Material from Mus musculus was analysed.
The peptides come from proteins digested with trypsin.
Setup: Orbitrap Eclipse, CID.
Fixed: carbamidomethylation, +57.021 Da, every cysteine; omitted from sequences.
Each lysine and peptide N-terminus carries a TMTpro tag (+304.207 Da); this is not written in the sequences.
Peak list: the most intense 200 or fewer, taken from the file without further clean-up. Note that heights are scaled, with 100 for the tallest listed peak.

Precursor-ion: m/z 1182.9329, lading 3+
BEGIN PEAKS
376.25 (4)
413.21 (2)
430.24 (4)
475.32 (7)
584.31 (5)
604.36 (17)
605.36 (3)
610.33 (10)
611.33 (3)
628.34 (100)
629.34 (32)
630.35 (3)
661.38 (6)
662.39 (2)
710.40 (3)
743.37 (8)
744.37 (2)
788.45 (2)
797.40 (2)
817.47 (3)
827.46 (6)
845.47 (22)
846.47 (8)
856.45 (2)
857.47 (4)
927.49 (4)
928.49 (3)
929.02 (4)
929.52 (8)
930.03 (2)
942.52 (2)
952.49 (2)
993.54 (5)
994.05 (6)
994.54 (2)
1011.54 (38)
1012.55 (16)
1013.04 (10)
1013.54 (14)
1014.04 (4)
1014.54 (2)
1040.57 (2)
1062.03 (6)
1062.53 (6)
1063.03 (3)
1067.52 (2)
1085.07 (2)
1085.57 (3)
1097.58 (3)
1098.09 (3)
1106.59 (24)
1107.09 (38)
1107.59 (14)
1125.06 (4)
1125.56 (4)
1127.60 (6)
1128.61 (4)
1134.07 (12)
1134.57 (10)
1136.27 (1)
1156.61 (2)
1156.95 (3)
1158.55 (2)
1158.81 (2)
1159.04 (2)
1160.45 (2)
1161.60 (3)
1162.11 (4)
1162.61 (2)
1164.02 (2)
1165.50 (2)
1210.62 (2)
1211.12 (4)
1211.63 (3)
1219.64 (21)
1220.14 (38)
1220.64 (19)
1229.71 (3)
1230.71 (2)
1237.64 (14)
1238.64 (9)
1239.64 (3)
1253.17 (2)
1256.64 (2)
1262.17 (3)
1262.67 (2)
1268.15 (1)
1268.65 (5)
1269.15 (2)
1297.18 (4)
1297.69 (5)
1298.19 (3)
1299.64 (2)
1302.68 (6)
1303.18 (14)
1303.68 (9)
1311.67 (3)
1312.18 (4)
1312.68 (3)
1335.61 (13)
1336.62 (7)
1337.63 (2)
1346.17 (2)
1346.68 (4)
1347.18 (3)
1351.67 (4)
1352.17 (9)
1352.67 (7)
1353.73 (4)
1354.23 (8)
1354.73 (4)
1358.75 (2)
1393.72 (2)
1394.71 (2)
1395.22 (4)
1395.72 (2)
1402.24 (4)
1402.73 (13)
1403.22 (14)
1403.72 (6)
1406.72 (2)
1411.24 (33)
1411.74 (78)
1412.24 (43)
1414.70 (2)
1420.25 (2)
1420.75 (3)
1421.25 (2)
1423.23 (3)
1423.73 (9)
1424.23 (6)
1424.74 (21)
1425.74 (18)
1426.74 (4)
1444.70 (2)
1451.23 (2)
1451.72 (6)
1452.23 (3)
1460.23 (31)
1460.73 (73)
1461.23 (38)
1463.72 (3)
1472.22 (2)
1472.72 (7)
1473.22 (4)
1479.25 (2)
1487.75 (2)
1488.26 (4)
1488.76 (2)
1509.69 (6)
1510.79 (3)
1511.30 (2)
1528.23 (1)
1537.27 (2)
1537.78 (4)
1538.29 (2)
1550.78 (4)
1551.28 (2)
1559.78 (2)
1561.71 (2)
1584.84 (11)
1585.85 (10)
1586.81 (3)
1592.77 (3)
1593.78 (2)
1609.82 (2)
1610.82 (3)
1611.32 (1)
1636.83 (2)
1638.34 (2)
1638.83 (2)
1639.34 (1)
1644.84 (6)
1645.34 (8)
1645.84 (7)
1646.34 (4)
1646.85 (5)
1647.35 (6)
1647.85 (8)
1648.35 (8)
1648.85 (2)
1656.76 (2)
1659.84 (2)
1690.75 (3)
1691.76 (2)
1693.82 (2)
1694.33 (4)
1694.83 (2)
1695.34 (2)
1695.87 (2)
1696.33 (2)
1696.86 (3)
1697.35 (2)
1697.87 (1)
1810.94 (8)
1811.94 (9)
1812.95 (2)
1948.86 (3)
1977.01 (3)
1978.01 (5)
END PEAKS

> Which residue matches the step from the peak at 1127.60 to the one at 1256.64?
The gap is 129.04, which matches glutamate (E), residue mass 129.04.

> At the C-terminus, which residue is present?
Arginine [R].

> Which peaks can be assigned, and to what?
430.24 -> y4 | 628.34 -> y6 | 743.37 -> y7 | 856.45 -> y8 | 927.49 -> y9 | 1040.57 -> y10 | 1127.60 -> y11 | 1256.64 -> y12 | 1424.74 -> y14 | 929.02 -> y15^2 | 993.54 -> y16^2 | 1106.59 -> y18^2 | 1219.64 -> y20^2 | 1351.67 -> y22^2 | 1472.22 -> y25^2 | 376.25 -> b1 | 475.32 -> b2 | 604.36 -> b3 | 661.38 -> b4 | 845.47 -> b6 | 942.52 -> b7 | 1335.61 -> b10 | 1561.71 -> b12 | 1690.75 -> b13 | 1062.03 -> b14^2 | 1346.17 -> b20^2 | 1460.23 -> b22^2 | 413.21 -> y4-NH3 | 610.33 -> y6-H2O | 1406.72 -> y14-H2O | 1097.58 -> y18-H2O^2 | 1210.62 -> y20-H2O^2 | 1211.12 -> y20-NH3^2 | 1302.68 -> y22-H3PO4^2 | 1423.23 -> y25-H3PO4^2 | 1487.75 -> y26-H3PO4^2 | 1528.23 -> y26-NH3^2 | 827.46 -> b6-H2O | 1011.54 -> b8-H3PO4 | 1237.64 -> b10-H3PO4 | 1463.72 -> b12-H3PO4 | 1592.77 -> b13-H3PO4 | 1161.60 -> b17-H3PO4^2 | 1297.18 -> b20-H3PO4^2 | 1353.73 -> b21-H3PO4^2 | 1393.72 -> b21-H2O^2 | 1411.24 -> b22-H3PO4^2 | 1451.23 -> b22-H2O^2 | 1451.72 -> b22-NH3^2 | 1550.78 -> b24-NH3^2 | 817.47 -> a6 | 788.45 -> int. PEEK | 1014.54 -> int. PEPEEK | 605.36 -> b3 13C | 611.33 -> y6-H2O 13C | 629.34 -> y6 13C | 630.35 -> y6 13C2 | 662.39 -> b4 13C | 744.37 -> y7 13C | 846.47 -> b6 13C | 928.49 -> y9 13C | 929.52 -> y15^2 13C | 930.03 -> y15^2 13C2 | 994.05 -> y16^2 13C | 994.54 -> y16^2 13C2 | 1012.55 -> b8-H3PO4 13C | 1013.54 -> b8-H3PO4 13C2 | 1062.53 -> b14^2 13C | 1063.03 -> b14^2 13C2 | 1098.09 -> y18-H2O^2 13C | 1107.09 -> y18^2 13C | 1107.59 -> y18^2 13C2 | 1128.61 -> y11 13C | 1162.11 -> b17-H3PO4^2 13C | 1162.61 -> b17-H3PO4^2 13C2 | 1211.63 -> y20-NH3^2 13C | 1220.14 -> y20^2 13C | 1220.64 -> y20^2 13C2 | 1238.64 -> b10-H3PO4 13C | 1239.64 -> b10-H3PO4 13C2 | 1297.69 -> b20-H3PO4^2 13C | 1298.19 -> b20-H3PO4^2 13C2 | 1303.18 -> y22-H3PO4^2 13C | 1303.68 -> y22-H3PO4^2 13C2 | 1336.62 -> b10 13C | 1337.63 -> b10 13C2 | 1346.68 -> b20^2 13C | 1347.18 -> b20^2 13C2 | 1352.17 -> y22^2 13C | 1352.67 -> y22^2 13C2 | 1354.23 -> b21-H3PO4^2 13C | 1354.73 -> b21-H3PO4^2 13C2 | 1411.74 -> b22-H3PO4^2 13C | 1412.24 -> b22-H3PO4^2 13C2 | 1423.73 -> y25-H3PO4^2 13C | 1424.23 -> y25-H3PO4^2 13C2 | 1425.74 -> y14 13C | 1426.74 -> y14 13C2 | 1452.23 -> b22-NH3^2 13C | 1460.73 -> b22^2 13C | 1461.23 -> b22^2 13C2 | 1472.72 -> y25^2 13C | 1473.22 -> y25^2 13C2 | 1488.26 -> y26-H3PO4^2 13C | 1488.76 -> y26-H3PO4^2 13C2 | 1551.28 -> b24-NH3^2 13C | 1593.78 -> b13-H3PO4 13C | 1691.76 -> b13 13C

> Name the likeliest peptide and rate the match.
1) AVEGPSPS(ph)PEPEEKPAESLAIDPTPGTR, 0.99

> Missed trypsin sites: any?
No missed sites.

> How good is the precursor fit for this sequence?
Calculated m/z 1182.9335 implies an error of -0.5 ppm.

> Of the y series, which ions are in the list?
y4, y6, y7, y8, y9, y10, y11, y12, y14, y15, y16, y18, y20, y22 and y25.

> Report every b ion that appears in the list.
b1, b2, b3, b4, b6, b7, b10, b12, b13, b14, b20 and b22.